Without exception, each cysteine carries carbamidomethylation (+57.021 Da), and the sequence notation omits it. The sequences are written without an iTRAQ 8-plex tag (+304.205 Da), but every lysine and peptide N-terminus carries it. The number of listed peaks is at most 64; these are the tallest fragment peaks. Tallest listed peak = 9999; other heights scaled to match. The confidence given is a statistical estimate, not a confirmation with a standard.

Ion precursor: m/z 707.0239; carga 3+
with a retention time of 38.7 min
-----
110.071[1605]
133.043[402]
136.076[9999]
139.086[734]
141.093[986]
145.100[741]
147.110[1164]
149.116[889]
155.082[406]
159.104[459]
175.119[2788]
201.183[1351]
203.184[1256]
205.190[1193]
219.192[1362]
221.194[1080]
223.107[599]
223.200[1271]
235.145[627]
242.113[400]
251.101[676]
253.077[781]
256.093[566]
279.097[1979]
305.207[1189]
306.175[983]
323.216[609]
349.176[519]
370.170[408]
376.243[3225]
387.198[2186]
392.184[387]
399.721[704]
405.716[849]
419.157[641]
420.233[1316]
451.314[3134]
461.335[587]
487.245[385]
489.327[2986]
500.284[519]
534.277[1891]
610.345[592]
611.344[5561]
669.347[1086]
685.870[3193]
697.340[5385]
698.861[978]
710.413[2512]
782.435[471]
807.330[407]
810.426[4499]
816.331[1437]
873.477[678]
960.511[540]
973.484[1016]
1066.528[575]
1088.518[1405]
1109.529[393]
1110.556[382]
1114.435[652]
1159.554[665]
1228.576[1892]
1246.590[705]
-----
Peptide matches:
#1 DNYIYDASYVCK (99%)
Calculated mass: 2118.0553 Da
Backbone bonds with an ion: 11 of 11
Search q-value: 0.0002
Protein: Uncharacterized protein (C7M84_024342, A0A3R7QXX3)
Location: 122-133
Neutral mass: 2118.050 Da
Order not shown by the fragments: none
Peak annotations: immonium C(cam) (133.043) | immonium Y (136.076) | int SY-CO (223.107) | int SY (251.101) | int YD (279.097) | y(2)++ (306.175) | b(1) (420.233) | y(1) (451.314) | b(2) (534.277) | y(2) (611.344) | a(3) (669.347) | b(3) (697.340) | y(3) (710.413) | a(4) (782.435) | b(4) (810.426) | y(4) (873.477) | y(5) (960.511) | b(5) (973.484) | b(6) (1088.518) | b(7) (1159.554) | b(8)-H2O (1228.576) | b(8) (1246.590)

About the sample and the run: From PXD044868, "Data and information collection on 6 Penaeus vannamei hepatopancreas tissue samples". In terms of species, the sample is from Penaeus vannamei. Experimental condition: material: hepatopancreas; treatment: white spot syndrome virus infection; time: 12 h post infection. Digest: trypsin. Spectrometer: Q Exactive HF.